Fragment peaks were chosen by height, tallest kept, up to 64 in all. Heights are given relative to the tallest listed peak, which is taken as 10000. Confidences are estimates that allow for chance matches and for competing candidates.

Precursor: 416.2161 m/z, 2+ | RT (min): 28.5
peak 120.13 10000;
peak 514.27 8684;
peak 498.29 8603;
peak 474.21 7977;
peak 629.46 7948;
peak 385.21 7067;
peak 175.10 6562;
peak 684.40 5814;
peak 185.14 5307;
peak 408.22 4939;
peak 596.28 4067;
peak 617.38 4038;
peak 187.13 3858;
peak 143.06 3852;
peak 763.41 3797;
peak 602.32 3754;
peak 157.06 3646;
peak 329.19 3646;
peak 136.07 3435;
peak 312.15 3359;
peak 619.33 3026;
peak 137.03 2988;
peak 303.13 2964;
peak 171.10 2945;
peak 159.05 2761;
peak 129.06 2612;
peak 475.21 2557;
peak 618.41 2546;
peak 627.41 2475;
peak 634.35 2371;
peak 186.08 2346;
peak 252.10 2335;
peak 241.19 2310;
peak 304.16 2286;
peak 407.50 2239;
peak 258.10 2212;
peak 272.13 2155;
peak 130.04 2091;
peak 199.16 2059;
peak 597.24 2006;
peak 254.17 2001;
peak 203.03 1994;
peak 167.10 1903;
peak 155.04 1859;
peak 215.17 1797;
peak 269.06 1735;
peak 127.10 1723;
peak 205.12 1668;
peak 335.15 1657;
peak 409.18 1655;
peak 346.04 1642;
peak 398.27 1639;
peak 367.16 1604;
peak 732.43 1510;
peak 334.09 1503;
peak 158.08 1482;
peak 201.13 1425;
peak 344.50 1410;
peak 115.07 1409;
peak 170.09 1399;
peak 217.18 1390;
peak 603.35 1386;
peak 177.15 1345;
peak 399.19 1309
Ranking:
- SDMLLSR(+10.01), firm, 99%
Modified residues: a heavy SILAC label on R7
Chemical formula: C27[13C]6H60N6[15N]4O12S
Calculated monoisotopic mass: 830.4196 Da
Error: -2.3 ppm
Intensity explained: 24%
Backbone bonds with an ion: 5 of 6
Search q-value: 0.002
Protein: Protein NipSnap homolog 2 (NIPSNAP2, O75323)
Residues: 158-164
Residues the ladder does not order: S1-D2
Peak labels:
peak 120.13 10000 <none>;
peak 514.27 8684 <none>;
peak 498.29 8603 <y4>;
peak 474.21 7977 <none>;
peak 629.46 7948 <y5>;
peak 385.21 7067 <y3>;
peak 175.10 6562 <a2>;
peak 684.40 5814 <none>;
peak 185.14 5307 <y1>;
peak 408.22 4939 <none>;
peak 596.28 4067 <none>;
peak 617.38 4038 <none>;
peak 187.13 3858 <none>;
peak 143.06 3852 <none>;
peak 763.41 3797 <none>;
peak 602.32 3754 <none>;
peak 157.06 3646 <none>;
peak 329.19 3646 <none>;
peak 136.07 3435 <none>;
peak 312.15 3359 <none>;
peak 619.33 3026 <none>;
peak 137.03 2988 <none>;
peak 303.13 2964 <none>;
peak 171.10 2945 <none>;
peak 159.05 2761 <none>;
peak 129.06 2612 <none>;
peak 475.21 2557 <none>;
peak 618.41 2546 <none>;
peak 627.41 2475 <none>;
peak 634.35 2371 <none>;
peak 186.08 2346 <none>;
peak 252.10 2335 <none>;
peak 241.19 2310 <none>;
peak 304.16 2286 <none>;
peak 407.50 2239 <precursor-H2O^2>;
peak 258.10 2212 <none>;
peak 272.13 2155 <y2>;
peak 130.04 2091 <none>;
peak 199.16 2059 <none>;
peak 597.24 2006 <none>;
peak 254.17 2001 <y2-H2O>;
peak 203.03 1994 <b2>;
peak 167.10 1903 <y1-H2O>;
peak 155.04 1859 <none>;
peak 215.17 1797 <none>;
peak 269.06 1735 <none>;
peak 127.10 1723 <none>;
peak 205.12 1668 <none>;
peak 335.15 1657 <none>;
peak 409.18 1655 <none>;
peak 346.04 1642 <none>;
peak 398.27 1639 <none>;
peak 367.16 1604 <none>;
peak 732.43 1510 <none>;
peak 334.09 1503 <b3>;
peak 158.08 1482 <none>;
peak 201.13 1425 <none>;
peak 344.50 1410 <none>;
peak 115.07 1409 <none>;
peak 170.09 1399 <none>;
peak 217.18 1390 <none>;
peak 603.35 1386 <none>;
peak 177.15 1345 <none>;
peak 399.19 1309 <none>

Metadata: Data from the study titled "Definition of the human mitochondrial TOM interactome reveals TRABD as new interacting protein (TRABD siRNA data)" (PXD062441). The specimen is from Homo sapiens. The sample: strain: HEK293 Flp-In T-REx; material: whole cell lysate; medium: SILAC DMEM high glucose with 10% dialyzed FBS; time: 72 h after siRNA transfection; silac mix: TRABD siRNA versus non-targeting siRNA. Digestion of the proteins employed trypsin. Acquired on Orbitrap Ascend with HCD. Expect fragment mass errors of up to 0.5 m/z.